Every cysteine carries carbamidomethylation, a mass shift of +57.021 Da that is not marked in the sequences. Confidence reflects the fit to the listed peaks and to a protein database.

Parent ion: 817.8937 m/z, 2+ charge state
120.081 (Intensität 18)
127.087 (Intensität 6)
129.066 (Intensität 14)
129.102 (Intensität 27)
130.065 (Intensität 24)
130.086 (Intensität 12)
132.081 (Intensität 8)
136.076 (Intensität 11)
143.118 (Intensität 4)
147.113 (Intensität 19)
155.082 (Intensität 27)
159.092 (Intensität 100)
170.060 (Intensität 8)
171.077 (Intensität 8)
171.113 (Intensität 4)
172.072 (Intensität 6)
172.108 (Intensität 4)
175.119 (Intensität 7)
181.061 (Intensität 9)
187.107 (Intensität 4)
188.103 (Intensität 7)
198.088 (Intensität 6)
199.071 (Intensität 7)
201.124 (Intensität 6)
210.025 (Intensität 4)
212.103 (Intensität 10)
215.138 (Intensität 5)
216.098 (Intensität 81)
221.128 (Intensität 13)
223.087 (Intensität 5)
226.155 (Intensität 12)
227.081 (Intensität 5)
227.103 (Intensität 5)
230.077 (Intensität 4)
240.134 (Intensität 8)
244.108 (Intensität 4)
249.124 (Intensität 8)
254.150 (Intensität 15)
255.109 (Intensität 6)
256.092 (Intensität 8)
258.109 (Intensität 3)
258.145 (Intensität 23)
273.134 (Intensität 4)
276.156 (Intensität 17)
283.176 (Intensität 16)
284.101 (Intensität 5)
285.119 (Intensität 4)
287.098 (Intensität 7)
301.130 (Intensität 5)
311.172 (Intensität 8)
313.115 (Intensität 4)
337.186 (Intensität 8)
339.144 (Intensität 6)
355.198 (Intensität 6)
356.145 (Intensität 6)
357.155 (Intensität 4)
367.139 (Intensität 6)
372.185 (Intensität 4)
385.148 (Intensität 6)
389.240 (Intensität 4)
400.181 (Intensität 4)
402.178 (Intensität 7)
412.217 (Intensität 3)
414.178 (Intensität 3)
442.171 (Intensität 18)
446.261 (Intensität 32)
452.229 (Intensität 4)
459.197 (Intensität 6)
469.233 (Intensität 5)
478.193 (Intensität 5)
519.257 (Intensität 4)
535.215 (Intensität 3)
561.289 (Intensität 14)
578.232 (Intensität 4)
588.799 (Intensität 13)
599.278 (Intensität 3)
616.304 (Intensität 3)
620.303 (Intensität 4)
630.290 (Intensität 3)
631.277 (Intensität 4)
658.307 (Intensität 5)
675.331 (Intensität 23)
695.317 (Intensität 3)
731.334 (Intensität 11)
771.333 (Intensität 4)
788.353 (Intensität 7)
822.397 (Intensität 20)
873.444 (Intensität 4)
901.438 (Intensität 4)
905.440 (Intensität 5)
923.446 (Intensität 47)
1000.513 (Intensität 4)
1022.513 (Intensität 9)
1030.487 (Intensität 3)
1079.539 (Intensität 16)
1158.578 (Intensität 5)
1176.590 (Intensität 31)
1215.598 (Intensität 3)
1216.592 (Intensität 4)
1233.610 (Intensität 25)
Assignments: F immonium at 120.081, GP-28 internal at 127.087, y1-18 at 129.102, y1-17 at 130.086, GI-28 internal at 143.118, y1 at 147.113, GP internal at 155.082, W immonium at 159.092, GI internal at 171.113, a2 at 188.103, b2-18 at 198.088, b2-17 at 199.071, VT internal at 201.124, GPG internal at 212.103, b2 at 216.098, TF-28 internal at 221.128, ND internal at 230.077, WG internal at 244.108, TF internal at 249.124, PGV internal at 254.150, y2-18 at 258.145, NW-28 internal at 273.134, y2 at 276.156, NDG internal at 287.098, NW internal at 301.130, GPGV internal at 311.172, PGVT internal at 355.198, b3-17 at 385.148, y3 at 389.240, NDGI internal at 400.181, b3 at 402.178, b4-17 at 442.171, y4 at 446.261, b4 at 459.197, TFND internal at 478.193, y5 at 561.289, y11^2 at 588.799, y6-17 at 658.307, y6 at 675.331, b7-17 at 695.317, y7 at 822.397, y8-18 at 905.440, y8 at 923.446, y9 at 1022.513, y10 at 1079.539, y11-18 at 1158.578, y11 at 1176.590, y12-18 at 1215.598, y12-17 at 1216.592, y12 at 1233.610
Best match: TNWGPGVTFNDGIEK
Confidence in the match: near certain
Chemical formula: C73H107N19O24
Calculated mass: 1633.7736 Da
Error: -0.5 ppm
Bonds covered: 13 of 14
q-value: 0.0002
Protein: Glycosyl transferase, group 2 family protein (TDE_1422, Q73MT5)
Residues: 65-79
Protein's organism: Treponema denticola
Residues the ladder does not order: T1-N2

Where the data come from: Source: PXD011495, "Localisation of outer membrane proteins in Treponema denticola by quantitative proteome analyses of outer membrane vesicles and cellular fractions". The sample was taken from Treponema denticola ATCC 35405. Conditions of this sample: strain: ATCC 35405. The sample was digested using trypsin. For these measurements the instrument was Q Exactive.